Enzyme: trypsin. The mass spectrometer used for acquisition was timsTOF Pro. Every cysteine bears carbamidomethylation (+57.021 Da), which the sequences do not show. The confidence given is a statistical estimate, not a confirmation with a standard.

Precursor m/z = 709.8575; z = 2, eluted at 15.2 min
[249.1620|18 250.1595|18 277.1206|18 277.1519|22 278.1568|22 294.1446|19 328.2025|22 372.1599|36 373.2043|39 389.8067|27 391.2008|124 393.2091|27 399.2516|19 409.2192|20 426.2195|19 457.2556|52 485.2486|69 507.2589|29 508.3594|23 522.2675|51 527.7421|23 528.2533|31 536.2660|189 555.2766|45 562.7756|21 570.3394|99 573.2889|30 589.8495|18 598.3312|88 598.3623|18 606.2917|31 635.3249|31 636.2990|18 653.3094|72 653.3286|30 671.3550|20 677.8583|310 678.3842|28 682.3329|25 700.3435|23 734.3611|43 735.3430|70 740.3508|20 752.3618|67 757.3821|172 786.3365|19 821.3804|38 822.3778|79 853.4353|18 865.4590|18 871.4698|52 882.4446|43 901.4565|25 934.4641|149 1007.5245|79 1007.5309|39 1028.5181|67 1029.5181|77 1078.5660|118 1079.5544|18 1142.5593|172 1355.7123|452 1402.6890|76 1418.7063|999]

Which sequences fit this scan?
LYAHLSQSQPM[Oxidation]K (99%)

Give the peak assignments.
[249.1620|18 [a2] 250.1595|18 [unassigned] 277.1206|18 [y2-NH3] 277.1519|22 [b2] 278.1568|22 [unassigned] 294.1446|19 [y2] 328.2025|22 [unassigned] 372.1599|36 [unassigned] 373.2043|39 [unassigned] 389.8067|27 [unassigned] 391.2008|124 [y3] 393.2091|27 [unassigned] 399.2516|19 [unassigned] 409.2192|20 [internal AHLS] 426.2195|19 [unassigned] 457.2556|52 [a4] 485.2486|69 [b4] 507.2589|29 [unassigned] 508.3594|23 [unassigned] 522.2675|51 [unassigned] 527.7421|23 [unassigned] 528.2533|31 [unassigned] 536.2660|189 [y9++] 555.2766|45 [unassigned] 562.7756|21 [y10-H2O++] 570.3394|99 [a5] 573.2889|30 [unassigned] 589.8495|18 [unassigned] 598.3312|88 [b5] 598.3623|18 [unassigned] 606.2917|31 [y5] 635.3249|31 [unassigned] 636.2990|18 [unassigned] 653.3094|72 [y11++] 653.3286|30 [unassigned] 671.3550|20 [unassigned] 677.8583|310 [parent-CH4SO++] 678.3842|28 [unassigned] 682.3329|25 [unassigned] 700.3435|23 [unassigned] 734.3611|43 [y6] 735.3430|70 [unassigned] 740.3508|20 [unassigned] 752.3618|67 [unassigned] 757.3821|172 [y7-CH4SO] 786.3365|19 [unassigned] 821.3804|38 [y7] 822.3778|79 [unassigned] 853.4353|18 [unassigned] 865.4590|18 [unassigned] 871.4698|52 [unassigned] 882.4446|43 [b8-H2O] 901.4565|25 [unassigned] 934.4641|149 [y8] 1007.5245|79 [y9-CH4SO] 1007.5309|39 [unassigned] 1028.5181|67 [b9] 1029.5181|77 [b9 M+1] 1078.5660|118 [y10-CH4SO] 1079.5544|18 [unassigned] 1142.5593|172 [y10] 1355.7123|452 [unassigned] 1402.6890|76 [unassigned] 1418.7063|999 [parent]]

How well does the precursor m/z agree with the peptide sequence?
The calculated m/z comes out at 709.8585, for an error of -1.4 ppm.

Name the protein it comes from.
C1 inhibitor (c1 Inh, Q70W32, Oncorhynchus mykiss), residues 263 to 274; number of other genes with the same peptide: 6.